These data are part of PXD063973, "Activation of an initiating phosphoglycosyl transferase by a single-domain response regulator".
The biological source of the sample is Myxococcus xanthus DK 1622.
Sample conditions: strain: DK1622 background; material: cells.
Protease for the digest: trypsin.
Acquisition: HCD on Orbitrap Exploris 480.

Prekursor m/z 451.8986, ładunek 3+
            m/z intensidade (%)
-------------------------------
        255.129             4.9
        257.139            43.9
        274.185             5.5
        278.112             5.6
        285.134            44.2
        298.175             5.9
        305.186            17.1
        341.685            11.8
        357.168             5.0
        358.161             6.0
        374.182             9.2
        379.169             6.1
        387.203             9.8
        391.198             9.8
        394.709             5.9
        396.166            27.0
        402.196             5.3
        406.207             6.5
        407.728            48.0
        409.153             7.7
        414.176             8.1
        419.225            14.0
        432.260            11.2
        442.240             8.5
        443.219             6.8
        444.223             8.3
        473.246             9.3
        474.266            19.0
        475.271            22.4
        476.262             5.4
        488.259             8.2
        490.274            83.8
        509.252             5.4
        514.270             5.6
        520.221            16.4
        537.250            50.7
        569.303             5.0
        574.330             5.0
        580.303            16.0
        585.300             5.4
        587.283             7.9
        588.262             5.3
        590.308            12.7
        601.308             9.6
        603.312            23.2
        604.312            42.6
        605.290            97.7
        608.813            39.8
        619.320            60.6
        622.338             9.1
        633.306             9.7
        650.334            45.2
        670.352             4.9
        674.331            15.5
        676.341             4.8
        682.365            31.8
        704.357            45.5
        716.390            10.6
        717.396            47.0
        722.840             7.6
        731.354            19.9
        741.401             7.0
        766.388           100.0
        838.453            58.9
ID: KMNYLVDANTGK (very high)
Backbone bonds with an ion: 6 of 11
Source protein: Peptidase, M4 (Thermolysin) family (MXAN_2754, Q1D8Q2)
Location: 223-234
Protein's organism: Myxococcus xanthus
Assignments: 305.186 [y3]; 374.182 [b3]; 391.198 [internal-NYL]; 402.196 [y4-17]; 409.153 [internal-MNY]; 419.225 [y4]; 509.252 [a4]; 520.221 [b4-17]; 537.250 [b4]; 587.283 [y6-18]; 588.262 [y6-17]; 605.290 [y6]; 622.338 [a5]; 633.306 [b5-17]; 650.334 [b5]; 704.357 [y7]
Likely interfering peptide: SPLEAVER/2 at m/z 450.74, with 298.175 [b3]; 474.266 [y4]; 603.312 [y5]; 716.390 [y6]